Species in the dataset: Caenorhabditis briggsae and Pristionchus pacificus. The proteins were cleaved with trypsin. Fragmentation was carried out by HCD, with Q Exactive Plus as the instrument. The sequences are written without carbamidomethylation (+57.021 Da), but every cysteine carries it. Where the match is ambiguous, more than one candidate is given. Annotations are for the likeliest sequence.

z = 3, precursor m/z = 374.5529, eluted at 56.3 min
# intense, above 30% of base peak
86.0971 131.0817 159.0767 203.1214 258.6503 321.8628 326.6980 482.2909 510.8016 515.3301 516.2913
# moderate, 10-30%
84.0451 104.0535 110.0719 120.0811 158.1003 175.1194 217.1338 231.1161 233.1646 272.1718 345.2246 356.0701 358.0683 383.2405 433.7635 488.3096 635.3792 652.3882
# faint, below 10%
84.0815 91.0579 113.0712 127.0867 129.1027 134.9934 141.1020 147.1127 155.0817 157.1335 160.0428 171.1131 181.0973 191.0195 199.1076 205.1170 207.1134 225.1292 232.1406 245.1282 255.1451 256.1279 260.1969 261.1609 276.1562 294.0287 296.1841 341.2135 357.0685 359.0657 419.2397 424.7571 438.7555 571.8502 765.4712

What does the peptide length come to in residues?
11 residues in total.

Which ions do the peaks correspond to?
86.0971 (L/I immonium), 110.0719 (H immonium), 131.0817 (a2), 159.0767 (b2), 175.1194 (y1), 232.1406 (y2), 256.1279 (b3), 321.8628 (y9^3), 326.6980 (y6^2), 345.2246 (y3), 383.2405 (y7^2), 424.7571 (y8-H2O^2), 433.7635 (y8^2), 482.2909 (y9^2), 510.8016 (y10^2), 515.3301 (y5), 652.3882 (y6), 765.4712 (y7)

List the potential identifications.
TGPTLHGIIGR (99%)